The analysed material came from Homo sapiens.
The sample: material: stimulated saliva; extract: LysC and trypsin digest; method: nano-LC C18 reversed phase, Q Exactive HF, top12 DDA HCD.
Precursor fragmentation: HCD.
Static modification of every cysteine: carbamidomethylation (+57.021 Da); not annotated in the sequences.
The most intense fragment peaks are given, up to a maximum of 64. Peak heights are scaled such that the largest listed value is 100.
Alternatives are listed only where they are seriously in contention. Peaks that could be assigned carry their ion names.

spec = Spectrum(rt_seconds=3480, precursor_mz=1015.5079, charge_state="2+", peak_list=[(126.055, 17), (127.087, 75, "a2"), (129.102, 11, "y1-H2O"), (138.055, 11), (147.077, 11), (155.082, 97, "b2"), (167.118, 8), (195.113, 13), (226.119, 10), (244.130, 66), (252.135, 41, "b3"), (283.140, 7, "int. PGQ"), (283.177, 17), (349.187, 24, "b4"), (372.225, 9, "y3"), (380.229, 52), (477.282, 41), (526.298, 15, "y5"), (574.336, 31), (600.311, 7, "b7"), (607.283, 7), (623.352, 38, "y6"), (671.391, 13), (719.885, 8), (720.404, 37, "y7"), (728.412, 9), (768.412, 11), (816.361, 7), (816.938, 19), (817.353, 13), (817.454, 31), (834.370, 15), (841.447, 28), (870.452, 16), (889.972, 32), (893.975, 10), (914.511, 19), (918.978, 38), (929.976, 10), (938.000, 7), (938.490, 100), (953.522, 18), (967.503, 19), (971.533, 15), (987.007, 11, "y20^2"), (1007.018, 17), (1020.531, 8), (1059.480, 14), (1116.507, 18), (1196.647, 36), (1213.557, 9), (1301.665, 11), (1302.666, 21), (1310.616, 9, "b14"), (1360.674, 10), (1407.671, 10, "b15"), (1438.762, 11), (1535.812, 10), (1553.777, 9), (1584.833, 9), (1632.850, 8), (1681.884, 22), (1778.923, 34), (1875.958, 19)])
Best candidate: GPPPPPGQPQN[Deamidated]GGQPPPGQPK (confidence 65%); alternatively GPPPPPGQPQ[Deamidated]NGGQPPPGQPK (confidence 15%); alternatively GPPPPPGQPQNGGQ[Deamidated]PPPGQPK (confidence 10%); alternatively GPPPPPGQ[Deamidated]PQNGGQPPPGQPK (confidence 5%)
Observed mass: 2029.001 Da